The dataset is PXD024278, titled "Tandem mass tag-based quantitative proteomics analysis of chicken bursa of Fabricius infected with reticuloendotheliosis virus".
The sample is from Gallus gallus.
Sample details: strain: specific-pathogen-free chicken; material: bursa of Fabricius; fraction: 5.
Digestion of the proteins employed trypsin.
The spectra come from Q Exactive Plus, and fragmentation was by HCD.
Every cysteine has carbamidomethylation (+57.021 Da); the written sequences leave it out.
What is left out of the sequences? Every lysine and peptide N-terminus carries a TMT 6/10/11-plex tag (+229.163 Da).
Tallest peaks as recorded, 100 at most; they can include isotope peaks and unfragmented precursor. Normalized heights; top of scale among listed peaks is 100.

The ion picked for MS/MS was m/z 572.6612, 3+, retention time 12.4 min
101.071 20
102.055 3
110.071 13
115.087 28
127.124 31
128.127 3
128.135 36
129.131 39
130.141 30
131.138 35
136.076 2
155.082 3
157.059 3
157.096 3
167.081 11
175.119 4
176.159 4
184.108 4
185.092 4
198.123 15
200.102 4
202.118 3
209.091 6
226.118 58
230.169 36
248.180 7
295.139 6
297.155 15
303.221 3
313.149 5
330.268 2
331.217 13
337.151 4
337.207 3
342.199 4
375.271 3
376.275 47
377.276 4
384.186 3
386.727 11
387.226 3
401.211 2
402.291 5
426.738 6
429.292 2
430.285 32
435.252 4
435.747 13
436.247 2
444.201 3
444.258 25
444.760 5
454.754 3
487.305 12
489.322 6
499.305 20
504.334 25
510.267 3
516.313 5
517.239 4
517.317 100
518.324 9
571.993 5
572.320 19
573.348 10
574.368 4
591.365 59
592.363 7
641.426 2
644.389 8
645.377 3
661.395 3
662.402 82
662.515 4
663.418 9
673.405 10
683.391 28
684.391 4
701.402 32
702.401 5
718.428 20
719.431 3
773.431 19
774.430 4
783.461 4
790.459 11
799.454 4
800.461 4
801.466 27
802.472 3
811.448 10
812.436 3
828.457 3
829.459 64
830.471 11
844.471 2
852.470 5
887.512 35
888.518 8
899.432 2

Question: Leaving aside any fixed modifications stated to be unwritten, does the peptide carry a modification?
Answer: No, nothing to report.

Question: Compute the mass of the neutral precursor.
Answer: Computed: 1714.962 Da. Method: (m/z − 1.00728) × 3.

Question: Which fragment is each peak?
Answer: 376.275: y(1) +K; 504.334: y(2) +Q; 591.365: y(3) +S; 662.402: y(4) +A; 790.459: y(5) +Q; 887.512: y(6) +P; 444.258: y(6)++; 331.217: b(1) +T; 430.285: b(2) +V; 517.317: b(3) +S; 701.402: b(5) +PS; 829.459: b(6) +Q; 487.305: y(2)-NH3; 644.389: y(4)-H2O; 645.377: y(4)-NH3; 773.431: y(5)-NH3; 386.727: y(5)-H2O++; 435.252: y(6)-H2O++; 435.747: y(6)-NH3++; 499.305: b(3)-H2O; 683.391: b(5)-H2O; 811.448: b(6)-H2O; 812.436: b(6)-NH3; 303.221: a(1); 402.291: a(2); 489.322: a(3); 673.405: a(5); 801.466: a(6); 157.096: SP-CO internal; 167.081: SP-H2O internal; 185.092: SP internal; 198.123: QP-CO internal; 200.102: QA internal; 226.118: QP internal; 295.139: PSQ-H2O internal; 297.155: PQA internal; 313.149: PSQ internal; 384.186: PQAS internal; 101.071: imm(Q); 230.169: whole tag; 127.124: reporter ion; 128.127: reporter ion; 128.135: reporter ion; 129.131: reporter ion; 130.141: reporter ion; 131.138: reporter ion; 377.276: y(1) 13C; 387.226: y(5)-H2O++ 13C; 436.247: y(6)-NH3++ 13C; 444.760: y(6)++ 13C; 518.324: b(3) 13C; 592.363: y(3) 13C; 684.391: b(5)-H2O 13C; 702.401: b(5) 13C; 774.430: y(5)-NH3 13C; 802.472: a(6) 13C; 888.518: y(6) 13C

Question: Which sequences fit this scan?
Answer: TVSPSQPQASQK
Match probability: 0.99